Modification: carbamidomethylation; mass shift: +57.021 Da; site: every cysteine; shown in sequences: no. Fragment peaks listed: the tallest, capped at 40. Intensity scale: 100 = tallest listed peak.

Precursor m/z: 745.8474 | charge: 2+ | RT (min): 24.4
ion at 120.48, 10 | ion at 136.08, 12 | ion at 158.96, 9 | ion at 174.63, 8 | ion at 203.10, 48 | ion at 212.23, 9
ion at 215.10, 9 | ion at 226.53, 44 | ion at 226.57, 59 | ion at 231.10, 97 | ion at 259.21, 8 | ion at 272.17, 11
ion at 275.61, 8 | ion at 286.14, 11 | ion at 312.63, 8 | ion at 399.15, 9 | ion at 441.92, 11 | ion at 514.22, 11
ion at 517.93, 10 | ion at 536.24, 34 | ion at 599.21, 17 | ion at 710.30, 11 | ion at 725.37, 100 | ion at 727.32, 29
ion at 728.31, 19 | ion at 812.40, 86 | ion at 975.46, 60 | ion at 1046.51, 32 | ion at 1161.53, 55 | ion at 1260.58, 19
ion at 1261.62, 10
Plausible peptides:
1. TEVDAYSPGQGNPR (confidence 99%)
Elemental formula: C62H95N19O24; Theoretical neutral mass: 1489.6797 Da; Precursor error: +0.3 ppm; Bond coverage: 7 of 13; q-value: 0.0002; From protein: Eukaryotic translation initiation factor 3 subunit D (FOMPIDRAFT_97722, S8E0R4); Measured neutral mass: 1489.680 Da
Fragment assignments:
ion	m/z
Y immonium	136.08
a2	203.10
internal VD	215.10
b2	231.10
y2	272.17
internal VDA	286.14
y7	725.37
y8	812.40
y9	975.46
y10	1046.51
y11	1161.53

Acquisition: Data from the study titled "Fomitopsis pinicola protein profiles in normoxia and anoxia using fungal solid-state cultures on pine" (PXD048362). The sample was taken from Fomitopsis pinicola. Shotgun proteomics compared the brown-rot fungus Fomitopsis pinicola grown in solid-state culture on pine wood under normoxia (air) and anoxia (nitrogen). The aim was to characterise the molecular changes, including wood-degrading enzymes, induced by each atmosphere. Peptides were produced with trypsin as the protease. Spectra from Orbitrap Exploris 480.